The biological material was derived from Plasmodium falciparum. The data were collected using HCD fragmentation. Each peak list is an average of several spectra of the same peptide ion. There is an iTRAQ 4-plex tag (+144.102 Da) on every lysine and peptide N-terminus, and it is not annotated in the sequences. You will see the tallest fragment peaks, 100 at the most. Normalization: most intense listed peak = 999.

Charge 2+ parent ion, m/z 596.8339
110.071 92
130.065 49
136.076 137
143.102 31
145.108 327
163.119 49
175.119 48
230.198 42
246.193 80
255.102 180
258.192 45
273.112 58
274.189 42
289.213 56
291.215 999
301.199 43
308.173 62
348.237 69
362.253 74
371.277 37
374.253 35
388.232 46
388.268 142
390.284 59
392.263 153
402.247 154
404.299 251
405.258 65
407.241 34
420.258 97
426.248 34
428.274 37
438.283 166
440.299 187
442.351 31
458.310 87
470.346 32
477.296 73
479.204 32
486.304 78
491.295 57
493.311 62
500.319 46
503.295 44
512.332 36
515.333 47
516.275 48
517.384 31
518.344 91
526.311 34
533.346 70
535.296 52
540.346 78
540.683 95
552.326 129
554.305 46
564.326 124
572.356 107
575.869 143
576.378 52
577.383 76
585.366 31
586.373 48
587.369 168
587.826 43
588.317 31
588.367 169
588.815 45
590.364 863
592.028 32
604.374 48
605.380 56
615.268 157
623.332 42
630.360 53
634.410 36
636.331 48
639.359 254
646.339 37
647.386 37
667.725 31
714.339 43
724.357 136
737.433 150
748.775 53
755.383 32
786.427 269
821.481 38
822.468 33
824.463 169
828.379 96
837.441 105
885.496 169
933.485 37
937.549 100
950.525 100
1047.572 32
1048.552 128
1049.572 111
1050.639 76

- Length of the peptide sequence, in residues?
  Residues: 7.

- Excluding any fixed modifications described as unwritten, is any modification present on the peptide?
  No modifications to list.

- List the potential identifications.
  YVFSNFK [99%]

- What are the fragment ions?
  y_1 = 291.215, tag ion = 145.108, y_5 = 786.427, y_4 = 639.359, y_6 = 885.496, y_2 = 438.283, Imm-Y = 136.076, y_3 = 552.326, b_1 = 308.173, y_3-NH3 = 535.296, b_3 = 554.305, precursor-NH3^2+ isotope = 588.815, precursor-H2O^2+ = 587.826, y_1-NH3 = 274.189, b_4-H2O = 623.332, b_2 = 407.241, a_3 = 526.311, b_5 = 755.383, precursor-NH3^2+ = 588.317

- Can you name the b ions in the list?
  b1, b2, b3 and b5.